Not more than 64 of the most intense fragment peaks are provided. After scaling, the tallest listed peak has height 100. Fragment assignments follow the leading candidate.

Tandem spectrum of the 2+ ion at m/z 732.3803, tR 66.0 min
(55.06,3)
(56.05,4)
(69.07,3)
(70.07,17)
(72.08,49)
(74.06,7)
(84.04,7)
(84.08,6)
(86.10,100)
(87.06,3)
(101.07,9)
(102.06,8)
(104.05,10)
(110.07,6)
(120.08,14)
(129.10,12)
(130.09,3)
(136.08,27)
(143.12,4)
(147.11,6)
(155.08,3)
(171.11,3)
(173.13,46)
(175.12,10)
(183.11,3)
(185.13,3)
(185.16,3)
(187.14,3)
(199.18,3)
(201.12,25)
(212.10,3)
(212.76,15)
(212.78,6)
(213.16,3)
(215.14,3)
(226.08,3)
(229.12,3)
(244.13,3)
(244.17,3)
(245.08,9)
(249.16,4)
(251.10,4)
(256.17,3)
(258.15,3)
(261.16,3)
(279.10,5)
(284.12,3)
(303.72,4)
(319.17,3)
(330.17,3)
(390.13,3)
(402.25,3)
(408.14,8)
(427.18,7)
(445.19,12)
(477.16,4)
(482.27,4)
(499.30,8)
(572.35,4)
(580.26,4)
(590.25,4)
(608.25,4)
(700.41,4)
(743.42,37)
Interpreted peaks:
- 175.12: y1 +R
- 402.25: y3 +NL
- 499.30: y4 +P
- 743.42: y6 +PF
- 201.12: b2 +SI
- 330.17: b3 +E
- 445.19: b4 +D
- 608.25: b5 +Y
- 482.27: y4-NH3
- 183.11: b2-H2O
- 427.18: b4-H2O
- 590.25: b5-H2O
- 173.13: a2
- 580.26: a5
- 212.10: internal-PN
- 245.08: internal-ED
- 251.10: internal-DY-CO
- 279.10: internal-DY
- 390.13: internal-EDY-H2O
- 408.14: internal-EDY
- 70.07: P immonium
- 84.04: E-H2O immonium
- 86.10: L/I immonium
- 87.06: N immonium
- 102.06: E immonium
- 120.08: F immonium
- 136.08: Y immonium
Ranking:
1. SIEDYIPFPNLR, probability 0.99
PTMs: none
Theoretical neutral mass: 1462.7456 Da
Error: +0.3 ppm
Explained intensity: 64%
Bond coverage: 8 of 11
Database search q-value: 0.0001
Taxon: Fructobacillus tropaeoli

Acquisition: The biological source of the sample is Fructobacillus tropaeoli. The digesting enzyme was trypsin. Instrument: Q Exactive HF (fragmentation by HCD).